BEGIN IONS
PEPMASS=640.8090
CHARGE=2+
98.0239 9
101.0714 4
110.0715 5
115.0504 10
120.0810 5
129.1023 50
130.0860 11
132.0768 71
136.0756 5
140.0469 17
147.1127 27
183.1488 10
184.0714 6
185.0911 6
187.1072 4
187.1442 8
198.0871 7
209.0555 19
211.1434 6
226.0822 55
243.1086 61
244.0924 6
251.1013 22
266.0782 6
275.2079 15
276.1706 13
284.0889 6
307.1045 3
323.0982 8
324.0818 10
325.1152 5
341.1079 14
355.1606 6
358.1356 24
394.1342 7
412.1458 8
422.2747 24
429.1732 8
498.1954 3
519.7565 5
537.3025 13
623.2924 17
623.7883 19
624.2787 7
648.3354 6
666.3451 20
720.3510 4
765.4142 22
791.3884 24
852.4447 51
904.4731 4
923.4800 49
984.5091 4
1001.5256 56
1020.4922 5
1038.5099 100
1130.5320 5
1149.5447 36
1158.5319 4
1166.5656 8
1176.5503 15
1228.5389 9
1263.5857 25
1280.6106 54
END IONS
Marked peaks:
- y9, 1038.5099
- b2, 243.1086
- b2-NH3, 226.0822
- precursor, 1280.6106
- y7, 852.4447
- y1-H2O, 129.1023
- y8, 923.4800
- y10-NH3, 1149.5447
- y1, 147.1127
- b3, 358.1356
- y3, 422.2747
- y6, 765.4142
- y5, 666.3451
- y2, 275.2079
- b3-NH3, 341.1079
- y4, 537.3025
- FK internal, 276.1706
- y1-NH3, 130.0860
- b4, 429.1732
- b4-NH3, 412.1458
- y10, 1166.5656
- y5-H2O, 648.3354
- QD internal, 244.0924
- immonium F, 120.0810
- y9(2+), 519.7565
- y9-H2O, 1020.4922
- immonium Q, 101.0714
- SV internal, 187.1072
- b5-H2O, 498.1954
Rank 1: NQDASVEDFKK
Chance of being right: 0.99
Lower-ranked matches: none
Modified residues: none
Molecular formula: C54H85N15O21
Calculated mass: 1279.6044 Da
Backbone bonds with an ion: 10 of 10
Protein match: Endoplasmic reticulum chaperone BIP (NEMVEDRAFT_v1g216823, A7SSL5)
Residues: 612-622

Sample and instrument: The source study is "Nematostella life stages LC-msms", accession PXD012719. Source species: Nematostella vectensis. Proteolytic enzyme: trypsin. Spectra were acquired on Q Exactive. Fragment m/z values are singly charged equivalents where a charge could be assigned, and as recorded otherwise.